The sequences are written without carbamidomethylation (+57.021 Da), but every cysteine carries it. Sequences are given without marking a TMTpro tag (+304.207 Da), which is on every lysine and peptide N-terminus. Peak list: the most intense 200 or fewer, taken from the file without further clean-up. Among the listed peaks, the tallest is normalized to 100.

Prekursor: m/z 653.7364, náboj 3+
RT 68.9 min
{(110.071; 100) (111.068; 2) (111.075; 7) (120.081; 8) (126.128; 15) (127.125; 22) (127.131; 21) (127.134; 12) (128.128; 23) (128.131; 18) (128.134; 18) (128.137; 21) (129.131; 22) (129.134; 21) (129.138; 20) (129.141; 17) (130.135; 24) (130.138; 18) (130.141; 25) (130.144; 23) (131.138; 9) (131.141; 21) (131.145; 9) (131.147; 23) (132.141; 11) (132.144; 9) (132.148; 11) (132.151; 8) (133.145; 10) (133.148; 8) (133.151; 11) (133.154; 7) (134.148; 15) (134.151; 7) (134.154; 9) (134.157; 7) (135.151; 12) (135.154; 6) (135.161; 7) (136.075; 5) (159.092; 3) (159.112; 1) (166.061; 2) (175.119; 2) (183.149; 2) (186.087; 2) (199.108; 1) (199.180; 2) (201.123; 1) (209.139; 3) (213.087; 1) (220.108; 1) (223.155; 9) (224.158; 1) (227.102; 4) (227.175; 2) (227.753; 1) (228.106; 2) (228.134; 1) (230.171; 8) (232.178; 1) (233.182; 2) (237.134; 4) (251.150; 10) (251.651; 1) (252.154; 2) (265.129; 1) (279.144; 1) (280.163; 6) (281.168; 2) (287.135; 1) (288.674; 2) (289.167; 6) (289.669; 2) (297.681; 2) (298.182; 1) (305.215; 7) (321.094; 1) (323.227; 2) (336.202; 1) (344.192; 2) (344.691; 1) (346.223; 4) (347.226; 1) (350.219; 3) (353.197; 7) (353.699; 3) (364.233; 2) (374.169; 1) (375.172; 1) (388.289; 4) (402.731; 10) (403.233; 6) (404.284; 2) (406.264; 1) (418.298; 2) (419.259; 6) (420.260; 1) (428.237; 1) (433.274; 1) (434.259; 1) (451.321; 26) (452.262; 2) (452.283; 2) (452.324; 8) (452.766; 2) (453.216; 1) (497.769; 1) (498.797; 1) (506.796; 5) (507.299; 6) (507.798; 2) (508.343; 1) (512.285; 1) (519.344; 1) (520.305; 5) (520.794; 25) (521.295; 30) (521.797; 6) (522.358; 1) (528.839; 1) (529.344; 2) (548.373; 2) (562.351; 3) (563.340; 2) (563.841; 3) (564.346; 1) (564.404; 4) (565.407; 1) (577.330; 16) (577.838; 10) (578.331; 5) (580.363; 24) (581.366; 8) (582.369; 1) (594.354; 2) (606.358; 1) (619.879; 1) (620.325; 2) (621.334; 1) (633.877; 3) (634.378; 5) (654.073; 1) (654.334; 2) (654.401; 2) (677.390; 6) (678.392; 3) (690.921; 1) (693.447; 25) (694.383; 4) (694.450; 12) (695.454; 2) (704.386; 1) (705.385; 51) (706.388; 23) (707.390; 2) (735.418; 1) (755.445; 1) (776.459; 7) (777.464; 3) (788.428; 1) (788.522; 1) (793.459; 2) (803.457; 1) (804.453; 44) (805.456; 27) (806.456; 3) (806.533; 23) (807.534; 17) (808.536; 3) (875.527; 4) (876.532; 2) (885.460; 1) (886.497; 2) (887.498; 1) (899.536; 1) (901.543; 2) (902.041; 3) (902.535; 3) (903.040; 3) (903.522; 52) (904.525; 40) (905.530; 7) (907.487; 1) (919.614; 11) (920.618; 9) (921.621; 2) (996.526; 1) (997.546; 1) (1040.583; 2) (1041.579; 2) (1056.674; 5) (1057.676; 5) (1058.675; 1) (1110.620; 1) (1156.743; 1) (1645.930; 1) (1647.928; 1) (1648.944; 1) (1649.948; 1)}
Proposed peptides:
- NTGQVVHLLLEK	very strong
PTMs: only the fixed ones
Elemental formula: C76[13C]14H153N19[15N]4O24
Calculated monoisotopic mass: 1958.1810 Da
Precursor error: +3.3 ppm
Matched intensity: 85%
Backbone bonds with an ion: 11 of 11
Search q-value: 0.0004
From protein: Tyrosine-protein phosphatase non-receptor type 13 (PTPN13, Q12923)
Position in protein: 1440-1451
Residues whose order the peaks leave open: none
Annotation:
ion	m/z
immonium H	110.07
immonium H iso1	111.08
tag reporter	126.13
tag reporter	127.13
tag reporter	127.13
tag reporter	127.13
tag reporter	128.13
tag reporter	128.13
tag reporter	128.13
tag reporter	128.14
tag reporter	129.13
tag reporter	129.13
tag reporter	129.14
tag reporter	129.14
tag reporter	130.14
tag reporter	130.14
tag reporter	130.14
tag reporter	130.14
tag reporter	131.14
tag reporter	131.14
tag reporter	131.15
tag reporter	131.15
tag reporter	132.14
tag reporter	132.14
tag reporter	132.15
tag reporter	132.15
tag reporter	133.15
tag reporter	133.15
tag reporter	133.15
tag reporter	133.15
tag reporter	134.15
tag reporter	134.15
tag reporter	134.15
tag reporter	134.16
tag reporter	135.15
tag reporter	135.15
tag reporter	135.16
internal GQ	186.09
internal LL-CO	199.18
internal VH-CO	209.14
internal HL-CO	223.16
internal HL-CO iso1	224.16
internal LL	227.18
internal QV	228.13
internal VH	237.13
internal HL	251.15
internal HL iso1	252.15
internal TGQ	287.14
tag ion	305.22
internal VVH	336.20
internal VHL	350.22
internal HLL	364.23
b(1)	419.26
b(1) iso1	420.26
y(1)	451.32
y(1) iso1	452.32
b(7)-NH3 2+	512.29
b(2)	520.31
b(7) 2+	520.79
b(7) 2+ iso1	521.30
b(7) 2+ iso2	521.80
y(6) 2+	528.84
y(2)-H2O	562.35
y(2)-NH3	563.34
y(2)-NH3 iso1	564.35
b(3)	577.33
b(3) iso1	578.33
y(2)	580.36
y(2) iso1	581.37
y(2) iso2	582.37
b(9) 2+	633.88
a(4)	677.39
a(4) iso1	678.39
y(3)	693.45
y(3) iso1	694.45
y(3) iso2	695.45
b(4)	705.39
b(4) iso1	706.39
b(4) iso2	707.39
a(5)	776.46
a(5) iso1	777.46
y(4)-H2O	788.52
b(5)	804.45
b(5) iso1	805.46
b(5) iso2	806.46
y(4)	806.53
y(4) iso1	807.53
y(4) iso2	808.54
a(6)	875.53
a(6) iso1	876.53
b(6)-NH3	886.50
b(6)-NH3 iso1	887.50
b(6)	903.52
b(6) iso1	904.53
b(6) iso2	905.53
y(5)	919.61
y(5) iso1	920.62
y(5) iso2	921.62
b(7)	1040.58
b(7) iso1	1041.58
y(6)	1056.67
y(6) iso1	1057.68
y(6) iso2	1058.68

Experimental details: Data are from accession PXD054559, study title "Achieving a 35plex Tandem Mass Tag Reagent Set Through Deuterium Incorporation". The sample was taken from Homo sapiens. Sample details: material: cells. The protease used was trypsin. Acquired with HCD fragmentation.